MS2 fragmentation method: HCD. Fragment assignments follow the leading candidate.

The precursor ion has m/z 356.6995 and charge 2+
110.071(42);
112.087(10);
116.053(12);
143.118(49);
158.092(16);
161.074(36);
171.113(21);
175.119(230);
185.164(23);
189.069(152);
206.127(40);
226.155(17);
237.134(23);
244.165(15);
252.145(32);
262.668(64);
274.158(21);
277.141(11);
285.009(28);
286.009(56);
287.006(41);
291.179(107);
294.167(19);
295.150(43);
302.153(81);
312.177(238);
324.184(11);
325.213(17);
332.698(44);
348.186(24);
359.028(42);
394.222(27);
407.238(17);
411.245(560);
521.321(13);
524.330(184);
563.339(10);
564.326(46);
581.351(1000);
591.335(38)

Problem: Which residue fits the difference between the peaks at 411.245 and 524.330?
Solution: With a residue mass of 113.084, leucine or isoleucine (L/I) matches the gap of 113.085.

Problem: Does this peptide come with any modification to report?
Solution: No.

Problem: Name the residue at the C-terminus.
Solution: Arginine [R].

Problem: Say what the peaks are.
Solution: 175.119 y1+, 312.177 y2+, 411.245 y3+, 524.330 y4+, 262.668 y4++, 581.351 y5+, 291.179 y5++, 189.069 b2+, 302.153 b3+, 158.092 y1-NH3+, 294.167 y2-H2O+, 295.150 y2-NH3+, 394.222 y3-NH3+, 564.326 y5-NH3+, 161.074 a2+, 274.158 a3+, 348.186 prec-NH3++, 143.118 internal-GI-CO, 171.113 internal-GI, 237.134 internal-VH, 407.238 internal-GIVH, 110.071 H immonium, 112.087 R-NH3 immonium

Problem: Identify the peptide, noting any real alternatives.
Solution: MGIVHR
Confidence in the match: confident, 99%
Lower-ranked matches: none found

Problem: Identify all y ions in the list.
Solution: y1, y2, y3, y4 and y5.